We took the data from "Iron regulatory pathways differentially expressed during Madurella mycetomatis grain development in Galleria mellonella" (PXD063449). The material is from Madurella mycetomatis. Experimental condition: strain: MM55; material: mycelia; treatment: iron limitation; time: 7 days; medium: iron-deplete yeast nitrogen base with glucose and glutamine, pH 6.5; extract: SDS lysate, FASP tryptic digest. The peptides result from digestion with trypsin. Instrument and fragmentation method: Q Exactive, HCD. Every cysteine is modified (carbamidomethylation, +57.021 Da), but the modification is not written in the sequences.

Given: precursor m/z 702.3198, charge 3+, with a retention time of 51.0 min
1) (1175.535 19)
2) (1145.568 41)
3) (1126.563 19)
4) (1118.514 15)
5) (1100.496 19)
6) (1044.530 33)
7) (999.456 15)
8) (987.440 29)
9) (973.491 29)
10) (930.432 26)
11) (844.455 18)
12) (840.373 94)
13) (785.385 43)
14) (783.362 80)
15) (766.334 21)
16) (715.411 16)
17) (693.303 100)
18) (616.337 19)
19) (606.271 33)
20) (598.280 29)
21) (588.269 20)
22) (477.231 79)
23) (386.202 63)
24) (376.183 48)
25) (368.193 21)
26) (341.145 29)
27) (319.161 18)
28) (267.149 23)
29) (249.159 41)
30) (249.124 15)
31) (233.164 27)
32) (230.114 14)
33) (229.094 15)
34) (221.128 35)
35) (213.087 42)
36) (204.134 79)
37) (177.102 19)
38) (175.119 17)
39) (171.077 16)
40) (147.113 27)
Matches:
- KAADPDQGFSTFFSETGN[Deamidated]GK: 0.99
Chemical formula: C92H133N23O34 | Calculated mass: 2103.9385 Da | Mass error: -0.5 ppm | Matched intensity: 71% | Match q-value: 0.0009 | Organism: Madurella mycetomatis | Precursor neutral mass: 2103.938 Da | Residues whose order the peaks leave open: K1-D4, P5-D6, Q7-G8, S10-T11
Assigned peaks: 147.113 = y1, 204.134 = y2, 213.087 = int(DP), 221.128 = int(TF-CO), 230.114 = y5-H2O²⁺, 249.124 = int(TF), 319.161 = y3, 341.145 = int(PDQ), 368.193 = b4-H2O, 376.183 = y4, 386.202 = b4, 477.231 = y5, 588.269 = y11²⁺, 598.280 = b6, 606.271 = y6, 693.303 = y7, 766.334 = b8-NH3, 783.362 = b8, 840.373 = y8, 930.432 = b9, 987.440 = y9, 999.456 = b10-H2O, 1100.496 = b11-H2O, 1118.514 = b11